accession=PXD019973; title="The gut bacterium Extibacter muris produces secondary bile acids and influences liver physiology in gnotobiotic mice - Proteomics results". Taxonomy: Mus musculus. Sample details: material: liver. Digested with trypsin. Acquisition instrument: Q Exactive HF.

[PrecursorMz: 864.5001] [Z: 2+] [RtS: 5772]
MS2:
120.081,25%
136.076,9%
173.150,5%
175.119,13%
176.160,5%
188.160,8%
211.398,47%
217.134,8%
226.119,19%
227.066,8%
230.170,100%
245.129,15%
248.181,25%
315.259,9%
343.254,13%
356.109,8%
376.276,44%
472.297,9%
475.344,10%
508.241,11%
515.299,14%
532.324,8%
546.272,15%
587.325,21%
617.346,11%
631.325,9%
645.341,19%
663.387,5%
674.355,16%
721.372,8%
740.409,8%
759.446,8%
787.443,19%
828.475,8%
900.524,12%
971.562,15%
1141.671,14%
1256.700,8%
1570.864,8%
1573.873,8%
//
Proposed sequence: (tmt)-LEDSLLAPQPFLR (99%)
PTMs: a TMT 6/10/11-plex tag on the N-terminus
Elemental formula: C77[13C]4H131N18[15N]O22
Precursor mass error: +2.1 ppm
Bonds covered: 9 of 12
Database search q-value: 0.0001
Taxon: Mus musculus
Observed mass: 1726.986 Da
Labelled peaks: 120.081 -> immonium F; 175.119 -> y1; 230.170 -> tag ion; 315.259 -> a1; 343.254 -> b1; 472.297 -> b2; 515.299 -> y4-NH3; 532.324 -> y4; 587.325 -> b3; 674.355 -> b4; 740.409 -> y6-NH3; 759.446 -> a5; 787.443 -> b5; 828.475 -> y7; 900.524 -> b6; 971.562 -> b7; 1141.671 -> y10; 1256.700 -> y11